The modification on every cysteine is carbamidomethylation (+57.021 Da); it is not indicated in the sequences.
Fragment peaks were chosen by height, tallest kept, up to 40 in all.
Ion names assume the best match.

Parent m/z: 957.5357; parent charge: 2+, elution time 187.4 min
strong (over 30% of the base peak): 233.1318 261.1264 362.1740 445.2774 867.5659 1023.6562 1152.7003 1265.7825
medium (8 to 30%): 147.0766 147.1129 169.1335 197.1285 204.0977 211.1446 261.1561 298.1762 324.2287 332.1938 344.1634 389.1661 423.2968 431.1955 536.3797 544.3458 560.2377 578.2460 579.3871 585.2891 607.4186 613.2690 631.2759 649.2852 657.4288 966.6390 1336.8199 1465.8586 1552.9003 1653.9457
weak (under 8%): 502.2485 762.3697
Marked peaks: y1 +K = 147.1129, y2 +N = 261.1561, y3 +A = 332.1938, y4 +L = 445.2774, y5 +V = 544.3458, y6 +L = 657.4288, y8 +PI = 867.5659, y9 +V = 966.6390, y10 +G = 1023.6562, y11 +E = 1152.7003, y12 +L = 1265.7825, y13 +A = 1336.8199, y14 +E = 1465.8586, y15 +S = 1552.9003, b2 +M(+15.99)I = 261.1264, b3 +T = 362.1740, b5 +SE = 578.2460, b6 +A = 649.2852, b7 +L = 762.3697, b2-CH4SO = 197.1285, b3-CH4SO = 298.1762, b3-H2O = 344.1634, b4-H2O = 431.1955, b5-H2O = 560.2377, b6-CH4SO = 585.2891, b6-H2O = 631.2759, a2 = 233.1318, int PI = 211.1446, int PIL = 324.2287, int TSEA = 389.1661, int VPIL = 423.2968, int PILVL = 536.3797, int PILVLA = 607.4186
Proposed sequence: M(+15.99)ITSEALEGVPILVLANK, probability 99%
Modifications: oxidation on M1
Monoisotopic mass: 1913.0544 Da
Error: +1.3 ppm
Explained intensity: 91%
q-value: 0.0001
Precursor neutral mass: 1913.057 Da

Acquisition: The biological material was derived from Taeniopygia guttata. The study characterises the germline-restricted chromosome (GRC) of the zebra finch and tests whether GRC-linked gene paralogs are translated. Testes from seven males and ovaries from two females were analysed by gel-fractionated shotgun proteomics, searching for peptides specific to GRC-linked versus autosomal paralogs. Recorded for this sample: run type: fraction series; extract: RIPA buffer protein extract, SDS-PAGE in-gel tryptic digest. Peptides were produced with trypsin as the protease. MS/MS on Q Exactive, fragmentation by HCD.